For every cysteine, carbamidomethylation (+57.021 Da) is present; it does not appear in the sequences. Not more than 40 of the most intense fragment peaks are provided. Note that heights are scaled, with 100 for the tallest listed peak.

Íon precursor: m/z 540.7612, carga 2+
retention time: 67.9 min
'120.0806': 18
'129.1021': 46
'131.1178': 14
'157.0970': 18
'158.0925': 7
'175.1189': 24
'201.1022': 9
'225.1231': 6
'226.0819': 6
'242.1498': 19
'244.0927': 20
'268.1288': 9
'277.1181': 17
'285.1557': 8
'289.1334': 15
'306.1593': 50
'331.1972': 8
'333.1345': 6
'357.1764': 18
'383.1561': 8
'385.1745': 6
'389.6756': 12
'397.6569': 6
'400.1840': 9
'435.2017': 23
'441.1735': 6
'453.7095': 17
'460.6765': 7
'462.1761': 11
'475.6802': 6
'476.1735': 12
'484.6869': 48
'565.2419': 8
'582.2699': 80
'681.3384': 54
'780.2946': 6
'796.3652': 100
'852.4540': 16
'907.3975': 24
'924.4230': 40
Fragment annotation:
175.1189 y1 +R
306.1593 y2 +M
435.2017 y3 +E
582.2699 y4 +F
681.3384 y5 +V
796.3652 y6 +D
924.4230 y7 +Q
157.0970 b1 +[+43.0058]-L
285.1557 b2 +Q
400.1840 b3 +D
158.0925 y1-NH3
289.1334 y2-NH3
565.2419 y4-NH3
907.3975 y7-NH3
453.7095 y7-H2O^2
268.1288 b2-NH3
383.1561 b3-NH3
129.1021 a1
244.0927 internal QD
277.1181 internal FE
120.0806 imm. F
Best hit: [+43.0058]-LQDVFEMR
Probability: 99%
Modifications: carbamylation on the N-terminus
Calculated mass: 1079.5070 Da
Precursor error: +0.8 ppm
Share of listed intensity explained: 73%
Precursor neutral mass: 1079.508 Da

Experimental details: Sample origin: Homo sapiens. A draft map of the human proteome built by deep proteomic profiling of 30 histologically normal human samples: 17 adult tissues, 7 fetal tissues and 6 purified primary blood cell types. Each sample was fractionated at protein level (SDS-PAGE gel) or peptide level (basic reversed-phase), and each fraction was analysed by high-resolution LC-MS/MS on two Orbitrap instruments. Conditions of this sample: clinical group: histologically normal; time: adult; material: monocytes; extract: basic reversed-phase peptide fractionation; method: basic reversed-phase fractionation, LTQ Orbitrap Elite; fraction: 14. Digestion: trypsin. Peptide fragmentation: HCD.